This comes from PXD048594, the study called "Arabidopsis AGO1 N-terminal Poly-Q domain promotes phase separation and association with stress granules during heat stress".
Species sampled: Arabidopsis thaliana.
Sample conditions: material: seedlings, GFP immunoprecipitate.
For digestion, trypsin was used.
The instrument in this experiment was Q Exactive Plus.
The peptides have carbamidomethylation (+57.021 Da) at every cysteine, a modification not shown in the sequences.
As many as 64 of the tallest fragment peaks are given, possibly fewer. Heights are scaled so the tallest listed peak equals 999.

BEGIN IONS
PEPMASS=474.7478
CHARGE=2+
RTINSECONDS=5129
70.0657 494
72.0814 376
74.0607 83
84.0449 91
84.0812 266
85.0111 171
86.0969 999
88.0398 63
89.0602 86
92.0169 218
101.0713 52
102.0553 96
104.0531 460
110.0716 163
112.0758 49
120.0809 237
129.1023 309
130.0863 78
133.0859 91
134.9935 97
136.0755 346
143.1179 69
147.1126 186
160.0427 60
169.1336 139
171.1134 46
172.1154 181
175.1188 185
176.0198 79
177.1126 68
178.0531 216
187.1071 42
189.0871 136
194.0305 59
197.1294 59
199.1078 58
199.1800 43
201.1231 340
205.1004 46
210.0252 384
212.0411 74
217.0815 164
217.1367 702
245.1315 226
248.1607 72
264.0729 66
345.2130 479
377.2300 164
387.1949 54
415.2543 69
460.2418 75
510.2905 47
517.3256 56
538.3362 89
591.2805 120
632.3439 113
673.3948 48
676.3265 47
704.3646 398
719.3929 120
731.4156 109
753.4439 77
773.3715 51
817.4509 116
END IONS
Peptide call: MLLMDPTK
Probability correct: 0.99
Modifications: none | Mass error: -1.0 ppm | Matched intensity: 49% | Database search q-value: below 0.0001 | Neutral mass: 947.481 Da
Ions assigned: y1 147.1126; y2 248.1607; y3 345.2130; y4 460.2418; y5 591.2805; y6 704.3646; y7 817.4509; b2 245.1315; y1-H2O 129.1023; y1-NH3 130.0863; a2 217.1367; int(PT-CO) 171.1134; int(PT) 199.1078; imm(P) 70.0657; imm(T) 74.0607; imm(K-NH3) 84.0812; imm(L/I) 86.0969; imm(D) 88.0398; imm(M) 104.0531